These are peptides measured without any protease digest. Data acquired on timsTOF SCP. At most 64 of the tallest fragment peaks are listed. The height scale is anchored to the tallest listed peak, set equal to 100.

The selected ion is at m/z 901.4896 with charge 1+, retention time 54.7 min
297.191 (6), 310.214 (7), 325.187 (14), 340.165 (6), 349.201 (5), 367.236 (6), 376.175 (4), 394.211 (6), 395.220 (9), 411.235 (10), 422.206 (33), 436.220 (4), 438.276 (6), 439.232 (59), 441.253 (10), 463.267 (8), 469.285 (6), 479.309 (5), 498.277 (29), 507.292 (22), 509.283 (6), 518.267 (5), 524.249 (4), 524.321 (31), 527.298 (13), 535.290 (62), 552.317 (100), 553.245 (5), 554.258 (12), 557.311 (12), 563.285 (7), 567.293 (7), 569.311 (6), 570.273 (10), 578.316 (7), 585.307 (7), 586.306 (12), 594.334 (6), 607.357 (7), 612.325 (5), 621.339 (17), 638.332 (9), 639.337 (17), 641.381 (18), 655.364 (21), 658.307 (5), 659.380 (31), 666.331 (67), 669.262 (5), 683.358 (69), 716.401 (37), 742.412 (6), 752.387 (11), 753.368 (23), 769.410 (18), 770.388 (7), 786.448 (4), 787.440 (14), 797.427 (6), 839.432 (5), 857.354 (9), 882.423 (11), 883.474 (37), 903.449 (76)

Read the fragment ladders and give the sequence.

In neutral form, the 1+ precursor at m/z 901.4896 has a mass of 900.482 Da.

The y series goes from the C-terminus, and its starting value is water plus a proton (19.018):
y ion 463.267: +444.249 = residues not identified by this step
y ion 659.380: +196.113 = possibly P + V
y ion 716.401: +57.021 = G
y ion 787.440: +71.039 = A
From: last y ion; to: whole peptide (MH+); difference: 114.05 = N

For the b series, read from the N-terminus and start from a proton (1.007):
b ion 340.165: +339.158 = residues not identified by this step
b ion 439.232: +99.067 = V
b ion 552.317: +113.085 = L/I
b ion 683.358: +131.041 = M
b ion 770.388: +87.030 = S
Final b -> MH+ less water: 113.09 = L/I

Across the two ladders, b 340.165 to the complement of y 659.380: 97.05 = P

For the matched peptide, NAGPVIMSI, the calculated mass is 900.474 Da. Caveat: nothing in these steps tells L from I.

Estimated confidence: near certain
Annotated peaks: PVI internal = 310.214, AGPV internal = 325.187, b4 = 340.165, GPVI internal = 367.236, a5 = 411.235, b5-NH3 = 422.206, b5 = 439.232, PVIM internal = 441.253, y4 = 463.267, a6 = 524.321, b6-NH3 = 535.290, b6 = 552.317, y6-H2O = 641.381, a7 = 655.364, y6 = 659.380, b7-NH3 = 666.331, b7 = 683.358, y7 = 716.401, b8-H2O = 752.387, b8-NH3 = 753.368, b8 = 770.388, y8 = 787.440, precursor-H2O = 883.474